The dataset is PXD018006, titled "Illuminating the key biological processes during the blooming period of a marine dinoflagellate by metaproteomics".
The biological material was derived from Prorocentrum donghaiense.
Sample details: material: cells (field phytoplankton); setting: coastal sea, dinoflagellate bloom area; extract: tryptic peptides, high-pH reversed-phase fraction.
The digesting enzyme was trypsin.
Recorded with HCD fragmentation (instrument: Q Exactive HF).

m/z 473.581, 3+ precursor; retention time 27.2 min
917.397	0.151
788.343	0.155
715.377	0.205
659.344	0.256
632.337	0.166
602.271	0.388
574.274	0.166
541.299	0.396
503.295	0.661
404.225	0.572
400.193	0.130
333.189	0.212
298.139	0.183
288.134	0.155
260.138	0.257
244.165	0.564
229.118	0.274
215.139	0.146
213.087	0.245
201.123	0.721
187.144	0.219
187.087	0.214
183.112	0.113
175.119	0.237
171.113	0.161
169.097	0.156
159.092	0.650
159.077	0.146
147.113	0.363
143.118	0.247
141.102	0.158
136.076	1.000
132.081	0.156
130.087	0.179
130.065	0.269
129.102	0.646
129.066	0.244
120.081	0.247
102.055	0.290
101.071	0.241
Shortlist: {"KGFAVPDYPAEPK": "confident, 99%"}
PTMs: none | Elemental formula: C67H99N15O19 | Share of listed intensity explained: 48% | Backbone bonds with an ion: 7 of 12 | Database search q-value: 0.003 | Source protein: EF-hand domain-containing protein (PCOR1329_LOCUS35103, A0ABN9T379) | Position in protein: 245-257 | Neutral mass: 1417.721 Da
Assigned peaks:
immonium Y	136.076
b5	503.295
y1-H2O	129.102
b4	404.225
y2	244.165
y5	541.299
y1	147.113
immonium E	102.055
immonium F	120.081
b3	333.189
b7	715.377
int. PAE	298.139
y1-NH3	130.087
b2-NH3	169.097